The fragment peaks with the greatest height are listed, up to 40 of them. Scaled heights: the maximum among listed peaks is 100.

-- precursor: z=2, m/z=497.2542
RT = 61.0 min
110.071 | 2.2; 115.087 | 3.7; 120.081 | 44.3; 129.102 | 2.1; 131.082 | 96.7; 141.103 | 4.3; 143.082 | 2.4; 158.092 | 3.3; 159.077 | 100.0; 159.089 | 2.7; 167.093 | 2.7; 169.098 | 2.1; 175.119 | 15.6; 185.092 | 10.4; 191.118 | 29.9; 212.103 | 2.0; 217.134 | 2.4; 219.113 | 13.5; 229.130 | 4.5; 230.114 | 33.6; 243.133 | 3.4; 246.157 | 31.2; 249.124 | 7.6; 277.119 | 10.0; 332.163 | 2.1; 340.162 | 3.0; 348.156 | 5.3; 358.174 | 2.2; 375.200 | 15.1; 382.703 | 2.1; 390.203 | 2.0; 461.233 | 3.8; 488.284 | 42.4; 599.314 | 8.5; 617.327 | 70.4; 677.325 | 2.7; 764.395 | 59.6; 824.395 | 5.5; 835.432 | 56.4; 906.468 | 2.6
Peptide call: SAAFELEAR [99%]
PTMs: none
Calculated monoisotopic mass: 992.4927 Da
Precursor error: +1.1 ppm
Intensity explained: 94%
Bonds covered: 8 of 8
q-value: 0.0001
Order not fixed by the main ion series: none
Identified fragments:
115.087,int. AA-CO
120.081,imm. F
131.082,a2
143.082,int. AA
158.092,y1-NH3
159.077,b2
175.119,y1
191.118,int. AF-CO
212.103,b3-H2O
219.113,int. AF
229.130,y2-NH3
230.114,b3
243.133,int. EL
246.157,y2
249.124,int. FE-CO
277.119,int. FE
348.156,int. AFE
358.174,y3-NH3
375.200,y3
382.703,y6++
390.203,int. FEL
488.284,y4
599.314,y5-H2O
617.327,y5
764.395,y6
835.432,y7
906.468,y8

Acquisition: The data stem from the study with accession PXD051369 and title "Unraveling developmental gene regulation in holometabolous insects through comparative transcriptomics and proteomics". Sample species: Bombyx mori. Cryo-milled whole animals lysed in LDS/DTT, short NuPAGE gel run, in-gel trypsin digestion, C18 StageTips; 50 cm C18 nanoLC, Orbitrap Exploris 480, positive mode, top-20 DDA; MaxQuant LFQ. The peptides come from proteins digested with trypsin. Recorded with HCD fragmentation (instrument: Orbitrap Exploris 480).